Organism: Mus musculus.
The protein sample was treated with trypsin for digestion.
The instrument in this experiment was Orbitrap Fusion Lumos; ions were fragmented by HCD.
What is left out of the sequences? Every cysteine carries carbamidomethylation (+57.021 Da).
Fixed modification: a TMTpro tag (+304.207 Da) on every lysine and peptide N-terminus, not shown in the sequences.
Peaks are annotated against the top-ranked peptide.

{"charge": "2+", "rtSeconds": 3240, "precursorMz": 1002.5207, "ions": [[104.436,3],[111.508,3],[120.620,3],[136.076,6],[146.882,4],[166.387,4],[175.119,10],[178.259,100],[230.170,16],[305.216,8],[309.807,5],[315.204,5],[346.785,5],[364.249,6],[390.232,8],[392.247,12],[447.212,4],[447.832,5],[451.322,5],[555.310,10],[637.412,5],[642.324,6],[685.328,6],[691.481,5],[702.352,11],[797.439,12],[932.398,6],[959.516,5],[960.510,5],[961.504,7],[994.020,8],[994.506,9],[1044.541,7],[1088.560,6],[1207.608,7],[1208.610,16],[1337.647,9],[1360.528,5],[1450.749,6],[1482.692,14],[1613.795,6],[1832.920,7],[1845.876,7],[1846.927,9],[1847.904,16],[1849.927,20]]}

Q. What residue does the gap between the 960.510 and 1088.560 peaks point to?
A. The peaks are 128.050 apart, matching glutamine (Q) with residue mass 128.059.

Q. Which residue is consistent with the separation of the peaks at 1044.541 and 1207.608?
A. The difference is 163.067, which corresponds to tyrosine (Y), residue mass 163.063.

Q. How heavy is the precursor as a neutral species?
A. 2003.027 Da, from (m/z − 1.00728) × 2.

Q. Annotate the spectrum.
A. [(175.119, "y1 +R"), (702.352, "y6"), (1044.541, "y9 +QLT"), (1207.608, "y10 +Y"), (392.247, "b1 +S"), (555.310, "b2 +Y"), (797.439, "b4 +IE"), (960.510, "b5 +Y"), (1088.560, "b6 +Q"), (685.328, "y6-NH3"), (364.249, "a1"), (136.076, "Y immonium"), (305.216, "whole tag")]

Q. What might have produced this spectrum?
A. SYIEYQLTPTNTNR
Probability correct: 0.99